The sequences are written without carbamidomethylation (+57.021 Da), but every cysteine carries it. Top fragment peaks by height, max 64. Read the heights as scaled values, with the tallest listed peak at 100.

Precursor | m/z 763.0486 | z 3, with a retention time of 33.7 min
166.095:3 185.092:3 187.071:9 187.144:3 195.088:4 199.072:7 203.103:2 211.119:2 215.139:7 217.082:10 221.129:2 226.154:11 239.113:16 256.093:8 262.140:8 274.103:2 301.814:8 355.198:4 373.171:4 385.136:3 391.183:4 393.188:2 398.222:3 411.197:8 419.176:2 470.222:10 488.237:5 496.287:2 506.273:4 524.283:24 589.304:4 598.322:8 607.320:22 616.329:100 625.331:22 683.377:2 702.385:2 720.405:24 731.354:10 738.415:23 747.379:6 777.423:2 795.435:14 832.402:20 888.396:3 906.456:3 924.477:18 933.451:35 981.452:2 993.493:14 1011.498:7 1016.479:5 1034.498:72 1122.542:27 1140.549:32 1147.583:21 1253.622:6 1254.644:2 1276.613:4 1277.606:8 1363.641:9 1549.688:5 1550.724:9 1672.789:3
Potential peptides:
* HTTAITIGESEITTTDPKEDK | near certain
Modified residues: none; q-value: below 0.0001; From protein: Uncharacterized protein (SMACR_07569, A0A8S9A337); Species: Sordaria macrospora
Annotated peaks:
185.092 → int TT-18
187.071 → int GE
187.144 → int IT-28
199.072 → int ES-18
203.103 → int TT
211.119 → a2
215.139 → int IT
217.082 → int ES
226.154 → int PK
239.113 → b2
256.093 → int GES-18
262.140 → y2
274.103 → int GES
355.198 → int PKE
373.171 → y3-18
391.183 → y3
393.188 → b4-18
398.222 → b8^2+
411.197 → b4
419.176 → int TTTD
470.222 → int DPKE
496.287 → a5
506.273 → b5-18
524.283 → b5
598.322 → y5-18
607.320 → b6-18
616.329 → y5
625.331 → b6
720.405 → b7-18
731.354 → y6
738.415 → b7
777.423 → b8-18
795.435 → b8
832.402 → y7
906.456 → b9-18
924.477 → b9
933.451 → y8
993.493 → b10-18
1011.498 → b10
1016.479 → y9-18
1034.498 → y9
1122.542 → b11-18
1140.549 → b11
1147.583 → y10
1253.622 → b12
1276.613 → y11
1363.641 → y12

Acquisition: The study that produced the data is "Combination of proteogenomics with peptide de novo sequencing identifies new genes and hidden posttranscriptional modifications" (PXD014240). organism=Sordaria macrospora. Experimental condition: strain: R19027 (wild type); genotype: wild type; genome: PRJNA391581; material: mycelium; time: 7 days; medium: BMM liquid medium; method: trypsin digestion, pH 8. Proteins were cut into peptides with trypsin.